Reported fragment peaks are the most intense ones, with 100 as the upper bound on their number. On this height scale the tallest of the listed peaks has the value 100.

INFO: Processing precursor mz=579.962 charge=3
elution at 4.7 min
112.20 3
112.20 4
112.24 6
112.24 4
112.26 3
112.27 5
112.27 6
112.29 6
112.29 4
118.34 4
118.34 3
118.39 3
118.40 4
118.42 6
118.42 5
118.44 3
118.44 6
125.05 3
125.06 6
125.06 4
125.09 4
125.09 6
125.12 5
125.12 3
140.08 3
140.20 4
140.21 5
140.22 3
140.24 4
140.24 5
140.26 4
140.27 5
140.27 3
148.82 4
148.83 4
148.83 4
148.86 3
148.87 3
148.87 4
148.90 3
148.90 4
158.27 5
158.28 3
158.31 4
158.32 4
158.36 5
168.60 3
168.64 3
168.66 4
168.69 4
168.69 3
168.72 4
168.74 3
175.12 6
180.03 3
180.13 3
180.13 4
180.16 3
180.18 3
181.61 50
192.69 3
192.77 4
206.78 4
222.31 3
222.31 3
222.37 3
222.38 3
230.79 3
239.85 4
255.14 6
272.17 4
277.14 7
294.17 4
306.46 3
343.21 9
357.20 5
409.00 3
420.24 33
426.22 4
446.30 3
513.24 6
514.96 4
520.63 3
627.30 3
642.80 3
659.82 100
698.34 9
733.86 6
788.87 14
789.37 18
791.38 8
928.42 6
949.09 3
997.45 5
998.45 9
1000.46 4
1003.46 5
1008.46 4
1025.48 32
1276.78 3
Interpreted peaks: 175.12 y1, 255.14 y2-NH3, 272.17 y2, 343.21 y3, 357.20 b3^2, 420.24 b1, 513.24 y9^2, 659.82 y11^2, 698.34 b9^2, 733.86 b10^2, 928.42 y8, 1008.46 y9-NH3, 1025.48 y9
Rank 1: [TMTpro]-DHRPPC[Carbamidomethyl]AQEAPR (prob. 99%)
Modified residues: a TMTpro tag on the N-terminus and carbamidomethylation on C6 | Molecular formula: C66[13C]7H117N23[15N]2O22S | Intensity explained: 35% | Cleavages seen: 6 of 11 | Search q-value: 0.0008 | From protein: Sequestosome-1 (SQSTM1, Q13501) | Protein positions: 108-119 | Neutral mass: 1736.864 Da | Residues the ladder does not order: H2-R3, P5-E9

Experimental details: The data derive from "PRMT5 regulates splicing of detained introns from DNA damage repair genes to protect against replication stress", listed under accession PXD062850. The sample was prepared from Homo sapiens. Recorded for this sample: material: Merkel cell carcinoma cells. Protease: trypsin. Instrument and fragmentation method: Orbitrap Eclipse, HCD.